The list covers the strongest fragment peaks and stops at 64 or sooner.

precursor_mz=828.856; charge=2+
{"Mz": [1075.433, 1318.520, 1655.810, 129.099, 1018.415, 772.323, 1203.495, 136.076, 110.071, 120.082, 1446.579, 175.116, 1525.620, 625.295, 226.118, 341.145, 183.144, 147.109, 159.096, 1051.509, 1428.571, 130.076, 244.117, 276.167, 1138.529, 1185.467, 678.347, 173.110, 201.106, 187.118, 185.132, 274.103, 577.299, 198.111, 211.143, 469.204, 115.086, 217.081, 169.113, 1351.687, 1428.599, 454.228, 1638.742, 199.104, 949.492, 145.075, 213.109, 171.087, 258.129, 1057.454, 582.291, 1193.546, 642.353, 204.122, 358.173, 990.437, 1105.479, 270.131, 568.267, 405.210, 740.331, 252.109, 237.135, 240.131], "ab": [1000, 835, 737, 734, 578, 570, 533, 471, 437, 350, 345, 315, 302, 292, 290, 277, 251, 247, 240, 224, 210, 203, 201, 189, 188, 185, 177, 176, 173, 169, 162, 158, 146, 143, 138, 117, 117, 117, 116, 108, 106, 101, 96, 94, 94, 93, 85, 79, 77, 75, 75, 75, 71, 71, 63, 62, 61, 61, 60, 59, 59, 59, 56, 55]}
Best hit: LPQDQGPC(mmts)FGYETR (prob. 99%)
Elemental formula: C71H105N19O23S2; Calculated mass: 1655.7072 Da; Explained intensity: 48%; Bonds covered: 10 of 13; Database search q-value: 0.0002
Identified fragments: 120.082 is Imm-F | 136.076 is Imm-Y | 211.143 is b_2 | 226.118 is internal-PQ | 276.167 is y_2 | 341.145 is internal-PQD | 405.210 is y_3 | 454.228 is b_4 | 469.204 is internal-PQDQ | 568.267 is y_4 | 582.291 is b_5 | 625.295 is y_5 | 772.323 is y_13++ | 1018.415 is y_8 | 1075.433 is y_9 | 1203.495 is y_10 | 1318.520 is y_11 | 1428.571 is y_12-H2O | 1446.579 is y_12 | 1525.620 is y_13-H2O

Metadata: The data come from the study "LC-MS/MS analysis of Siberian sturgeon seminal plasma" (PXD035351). The sample originates from Acipenser baerii. Sample conditions: material: seminal plasma; treatment: LH-RH injection. enzyme=trypsin. The instrument used was Orbitrap Exploris 480.